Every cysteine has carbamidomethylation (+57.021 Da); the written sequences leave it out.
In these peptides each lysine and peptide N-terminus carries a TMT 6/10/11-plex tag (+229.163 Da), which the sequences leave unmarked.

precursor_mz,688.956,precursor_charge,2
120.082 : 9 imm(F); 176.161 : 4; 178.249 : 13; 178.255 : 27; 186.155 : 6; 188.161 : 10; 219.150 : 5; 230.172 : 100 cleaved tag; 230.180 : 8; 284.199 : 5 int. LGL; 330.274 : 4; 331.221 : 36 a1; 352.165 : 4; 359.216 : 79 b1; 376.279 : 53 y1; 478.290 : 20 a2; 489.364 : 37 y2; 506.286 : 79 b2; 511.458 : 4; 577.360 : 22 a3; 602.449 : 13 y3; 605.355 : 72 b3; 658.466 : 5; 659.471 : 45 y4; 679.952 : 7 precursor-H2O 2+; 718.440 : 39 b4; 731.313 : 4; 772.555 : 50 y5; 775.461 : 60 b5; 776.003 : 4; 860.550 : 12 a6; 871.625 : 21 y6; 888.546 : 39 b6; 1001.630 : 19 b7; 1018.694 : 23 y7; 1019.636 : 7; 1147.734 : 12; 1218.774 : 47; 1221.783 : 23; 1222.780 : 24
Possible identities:
* EFVLGLLK | 0.99
Mods: only the fixed ones; Molecular formula: C61[13C]8H115N11[15N]2O15; Calculated monoisotopic mass: 1375.8845 Da; Intensity explained: 80%; Backbone bonds with an ion: 7 of 7; Taxon: Desulfitobacterium hafniense; Observed mass: 1375.897 Da; Stretches of unproven order: none

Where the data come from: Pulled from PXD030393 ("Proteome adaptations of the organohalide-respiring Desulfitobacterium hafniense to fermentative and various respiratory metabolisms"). Source species: Desulfitobacterium hafniense DCB-2. Conditions of this sample: strain: DCB-2; material: cells; extract: OFF-Gel peptide fraction; fraction: 07. The protease used was trypsin. Instrument: Orbitrap Fusion Lumos; fragmentation: HCD.